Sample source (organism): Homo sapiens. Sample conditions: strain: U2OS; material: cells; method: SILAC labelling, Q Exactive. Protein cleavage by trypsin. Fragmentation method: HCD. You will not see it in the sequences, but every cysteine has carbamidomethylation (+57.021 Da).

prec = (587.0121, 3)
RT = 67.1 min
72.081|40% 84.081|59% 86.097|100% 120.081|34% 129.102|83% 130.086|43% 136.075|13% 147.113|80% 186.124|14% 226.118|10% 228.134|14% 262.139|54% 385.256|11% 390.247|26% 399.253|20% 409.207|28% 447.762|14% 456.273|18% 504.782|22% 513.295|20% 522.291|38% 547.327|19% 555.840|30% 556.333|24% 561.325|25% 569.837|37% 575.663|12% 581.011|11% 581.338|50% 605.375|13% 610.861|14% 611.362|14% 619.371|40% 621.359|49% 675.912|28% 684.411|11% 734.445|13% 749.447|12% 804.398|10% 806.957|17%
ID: GKVRDKLNNLVLFDK, 0.99
Mods: none; Chemical formula: C79H135N23O22; Monoisotopic mass: 1758.0152 Da; Precursor error: -0.4 ppm; Matched intensity: 88%; Measured neutral mass: 1758.014 Da
Annotated peaks:
* 147.113 = y1
* 262.139 = y2
* 409.207 = y3
* 522.291 = y4
* 621.359 = y5
* 734.445 = y6
* 186.124 = b2
* 684.411 = b6
* 399.253 = b7++
* 456.273 = b8++
* 513.295 = b9++
* 569.837 = b10++
* 619.371 = b11++
* 675.912 = b12++
* 749.447 = b13++
* 806.957 = b14++
* 129.102 = y1-H2O
* 130.086 = y1-NH3
* 390.247 = b7-H2O++
* 447.762 = b8-NH3++
* 504.782 = b9-NH3++
* 561.325 = b10-NH3++
* 610.861 = b11-NH3++
* 581.011 = p-H2O+++
* 581.338 = p-NH3+++
* 228.134 = int(LN)
* 72.081 = imm(V)
* 84.081 = imm(K-NH3)
* 86.097 = imm(L/I)
* 120.081 = imm(F)
* 611.362 = b11-NH3++ 13C